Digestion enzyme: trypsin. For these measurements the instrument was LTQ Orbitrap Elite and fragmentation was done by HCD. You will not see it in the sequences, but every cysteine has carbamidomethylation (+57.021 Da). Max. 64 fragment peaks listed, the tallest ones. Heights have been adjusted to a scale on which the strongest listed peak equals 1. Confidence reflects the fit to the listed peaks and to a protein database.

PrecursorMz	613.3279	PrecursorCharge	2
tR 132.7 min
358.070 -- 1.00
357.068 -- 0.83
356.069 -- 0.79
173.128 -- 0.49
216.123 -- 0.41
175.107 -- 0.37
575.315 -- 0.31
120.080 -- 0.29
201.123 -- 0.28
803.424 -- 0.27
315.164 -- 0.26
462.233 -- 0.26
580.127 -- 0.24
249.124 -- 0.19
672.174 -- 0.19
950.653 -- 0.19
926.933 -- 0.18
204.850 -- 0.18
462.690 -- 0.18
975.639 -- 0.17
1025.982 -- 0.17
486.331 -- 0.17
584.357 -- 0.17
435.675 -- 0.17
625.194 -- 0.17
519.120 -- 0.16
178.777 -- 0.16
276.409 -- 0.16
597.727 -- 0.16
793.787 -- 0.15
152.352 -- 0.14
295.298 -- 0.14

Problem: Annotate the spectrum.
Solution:
175.107  y2
201.123  b2
315.164  b3
462.233  b4
575.315  b5
803.424  b6
173.128  a2
120.080  Imm-F

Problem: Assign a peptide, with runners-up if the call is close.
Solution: TVNFIK(+100.02)TFGV, probability 99%